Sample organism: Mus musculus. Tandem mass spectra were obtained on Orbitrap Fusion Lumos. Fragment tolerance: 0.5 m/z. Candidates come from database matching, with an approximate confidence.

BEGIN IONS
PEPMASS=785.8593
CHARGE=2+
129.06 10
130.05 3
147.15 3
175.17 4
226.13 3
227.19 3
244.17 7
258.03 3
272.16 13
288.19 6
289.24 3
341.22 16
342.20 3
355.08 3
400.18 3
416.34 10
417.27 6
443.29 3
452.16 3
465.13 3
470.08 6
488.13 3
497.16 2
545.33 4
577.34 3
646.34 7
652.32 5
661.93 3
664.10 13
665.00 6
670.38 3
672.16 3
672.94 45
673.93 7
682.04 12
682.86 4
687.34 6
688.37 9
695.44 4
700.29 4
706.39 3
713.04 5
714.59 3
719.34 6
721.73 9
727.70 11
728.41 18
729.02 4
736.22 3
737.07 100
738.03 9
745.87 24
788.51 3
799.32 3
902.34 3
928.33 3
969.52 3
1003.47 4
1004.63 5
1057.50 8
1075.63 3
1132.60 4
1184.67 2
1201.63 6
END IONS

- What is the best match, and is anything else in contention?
  RDS(ph)ETEVEELRK
ID confidence: strong, 95%

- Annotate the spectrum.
    129.06 a1 or y1-H2O
  147.15 y1
  244.17 a2
  272.16 b2
  341.22 b3-H3PO4
  416.34 y3
  470.08 b4-H3PO4
  545.33 y4
  652.32 b5-NH3
  664.10 b11-H3PO4++
  700.29 b6-H3PO4
  737.07 precursor-H3PO4++
  799.32 b7-H3PO4
  928.33 b8-H3PO4
  1003.47 y8
  1057.50 b9-H3PO4
  1132.60 y9
  1201.63 y10-H3PO4

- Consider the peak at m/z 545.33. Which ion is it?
  At m/z 545.33: y4, corresponding to the last 4 residues (ELRK), charge 1+.

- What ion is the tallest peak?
  The identity of the m/z 737.07 peak is precursor-H3PO4++: the whole peptide after loss of phosphoric acid.